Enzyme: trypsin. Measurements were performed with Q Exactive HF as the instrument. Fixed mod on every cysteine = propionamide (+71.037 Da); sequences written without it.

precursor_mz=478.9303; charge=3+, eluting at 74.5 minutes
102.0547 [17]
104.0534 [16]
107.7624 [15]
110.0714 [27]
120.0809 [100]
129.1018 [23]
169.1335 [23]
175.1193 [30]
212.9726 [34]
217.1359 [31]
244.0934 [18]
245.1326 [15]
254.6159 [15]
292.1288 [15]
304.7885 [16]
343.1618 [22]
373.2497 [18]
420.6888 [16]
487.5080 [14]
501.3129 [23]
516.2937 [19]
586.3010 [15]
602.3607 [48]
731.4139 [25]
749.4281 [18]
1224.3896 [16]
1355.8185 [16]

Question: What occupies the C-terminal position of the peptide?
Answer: Arginine (R)

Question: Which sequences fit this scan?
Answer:
* LMVDQVFTQVVR 99%

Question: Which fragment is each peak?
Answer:
  120.08 imm(F)
  602.36 y5
  217.14 a2
  175.12 y1
  731.41 y6-H2O
  501.31 y4
  343.16 VDQ internal
  373.25 y3
  244.09 DQ internal
  749.43 y6
  104.05 imm(M)
  245.13 b2

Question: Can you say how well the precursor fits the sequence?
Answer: Compared with the calculated m/z (478.9306), the error amounts to -0.7 ppm.